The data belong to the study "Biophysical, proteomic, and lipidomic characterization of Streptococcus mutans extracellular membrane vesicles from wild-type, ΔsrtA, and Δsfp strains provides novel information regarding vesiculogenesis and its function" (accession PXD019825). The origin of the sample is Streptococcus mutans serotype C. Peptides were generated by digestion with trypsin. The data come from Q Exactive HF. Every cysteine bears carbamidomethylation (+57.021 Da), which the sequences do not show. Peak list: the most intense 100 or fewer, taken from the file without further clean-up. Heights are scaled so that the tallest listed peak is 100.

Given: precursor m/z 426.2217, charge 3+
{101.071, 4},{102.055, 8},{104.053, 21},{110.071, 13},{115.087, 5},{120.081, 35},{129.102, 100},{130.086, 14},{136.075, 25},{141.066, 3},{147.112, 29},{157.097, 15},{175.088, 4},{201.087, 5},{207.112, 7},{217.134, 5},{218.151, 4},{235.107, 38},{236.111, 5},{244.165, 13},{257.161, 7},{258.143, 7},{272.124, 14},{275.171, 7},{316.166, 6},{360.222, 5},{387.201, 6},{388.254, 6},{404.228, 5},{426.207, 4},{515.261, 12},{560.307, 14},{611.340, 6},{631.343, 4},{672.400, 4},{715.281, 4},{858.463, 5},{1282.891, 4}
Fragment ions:
147.112	y1 +K
275.171	y2 +Q
388.254	y3 +I
672.400	y6 +GNL
858.463	y8 +GE
157.097	b2 +GV
272.124	b3 +D
130.086	y1-NH3
257.161	y2-H2O
258.143	y2-NH3
129.102	a2
101.071	immonium Q
102.055	immonium E
120.081	immonium F
Sequence: GVDFGEGNLIQK
Est. probability: 99%
Modifications: none
Formula: C56H89N15O19
Bonds covered: 7 of 11
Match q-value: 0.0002
Organism: Streptococcus mutans
Observed mass: 1275.643 Da